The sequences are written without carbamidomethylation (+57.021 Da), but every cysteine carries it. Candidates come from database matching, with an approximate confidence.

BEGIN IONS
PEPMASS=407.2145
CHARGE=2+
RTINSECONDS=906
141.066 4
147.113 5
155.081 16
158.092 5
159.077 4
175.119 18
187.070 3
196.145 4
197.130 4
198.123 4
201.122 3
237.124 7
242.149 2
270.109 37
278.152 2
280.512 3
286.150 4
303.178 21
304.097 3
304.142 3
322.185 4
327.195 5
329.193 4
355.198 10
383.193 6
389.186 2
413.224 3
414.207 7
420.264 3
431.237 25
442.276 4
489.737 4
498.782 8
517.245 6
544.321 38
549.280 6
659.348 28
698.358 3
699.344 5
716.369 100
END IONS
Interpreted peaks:
mz,ion
175.12,y1
303.18,y3
431.24,y4
544.32,y5
659.35,y6
716.37,y7
155.08,b2
270.11,b3
383.19,b4
158.09,y1-NH3
286.15,y3-NH3
413.22,y4-H2O
414.21,y4-NH3
698.36,y7-H2O
699.34,y7-NH3
355.20,a4
242.15,internal-LQ
Putative IDs: {"PGDLQGAR": 0.99}
Chemical formula: C33H56N12O12 | Share of listed intensity explained: 78% | Bonds covered: 6 of 7 | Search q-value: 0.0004 | Species: Bos taurus | Measured neutral mass: 812.414 Da | Cleavage: one end was not made by the enzyme | Order not fixed by the main ion series: G6-A7

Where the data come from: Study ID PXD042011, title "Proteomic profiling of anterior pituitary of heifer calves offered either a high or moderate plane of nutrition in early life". Sample from Bos taurus. Sample details: material: anterior pituitary; time: 21 weeks of age. Digest: trypsin. Measured on Q Exactive HF (HCD).